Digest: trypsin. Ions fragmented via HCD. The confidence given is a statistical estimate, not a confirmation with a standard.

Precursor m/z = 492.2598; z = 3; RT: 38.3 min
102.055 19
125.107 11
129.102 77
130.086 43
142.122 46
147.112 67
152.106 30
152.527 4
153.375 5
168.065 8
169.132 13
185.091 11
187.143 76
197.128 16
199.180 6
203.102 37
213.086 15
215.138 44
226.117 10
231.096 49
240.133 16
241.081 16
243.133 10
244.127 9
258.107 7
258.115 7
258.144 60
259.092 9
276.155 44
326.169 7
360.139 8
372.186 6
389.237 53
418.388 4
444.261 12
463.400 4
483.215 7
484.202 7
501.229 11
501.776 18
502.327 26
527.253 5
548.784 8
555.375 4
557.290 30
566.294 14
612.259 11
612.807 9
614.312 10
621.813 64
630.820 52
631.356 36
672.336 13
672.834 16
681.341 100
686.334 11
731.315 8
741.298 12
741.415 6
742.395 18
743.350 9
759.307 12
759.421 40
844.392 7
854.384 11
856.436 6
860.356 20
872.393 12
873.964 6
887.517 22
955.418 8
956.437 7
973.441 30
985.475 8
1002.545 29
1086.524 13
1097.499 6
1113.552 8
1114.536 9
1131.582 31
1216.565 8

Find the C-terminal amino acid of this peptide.
Lysine, written K.

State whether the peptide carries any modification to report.
Modifications to report: none.

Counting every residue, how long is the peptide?
The peptide has 12 residues.

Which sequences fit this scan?
LTEEDKQEILEK (near certain, 99%)

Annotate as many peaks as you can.
102.055 = Imm-E; 129.102 = y1-H2O; 130.086 = y1-NH3; 147.112 = y1; 187.143 = a2; 197.128 = b2-H2O; 203.102 = internal TE-CO; 213.086 = internal TE-H2O; 215.138 = b2; 231.096 = internal TE; 241.081 = internal EE-H2O; 243.133 = internal EI; 244.127 = internal DK; 258.107 = internal QE; 258.144 = y2-H2O; 259.092 = internal EE; 276.155 = y2; 326.169 = b3-H2O; 360.139 = internal TEE; 372.186 = internal DKQ; 389.237 = y3; 444.261 = y7++; 501.229 = internal EDKQ; 501.776 = y8++; 502.327 = y4; 557.290 = y9-H2O++; 566.294 = y9++; 621.813 = y10-H2O++; 630.820 = y10++; 631.356 = y5; 672.336 = y11-H2O++; 672.834 = y11-NH3++; 681.341 = y11++; 741.415 = y6-H2O; 742.395 = y6-NH3; 759.421 = y6; 844.392 = b7; 887.517 = y7; 973.441 = b8; 1002.545 = y8; 1086.524 = b9; 1131.582 = y9

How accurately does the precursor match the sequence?
The expected m/z is 492.2594, making the error +0.9 ppm.

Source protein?
HIT family protein (GXM18_12455, A0ABX6J881), residues 120 to 131.

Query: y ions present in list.
y1, y2, y3, y4, y5, y6, y7, y8, y9, y10 and y11.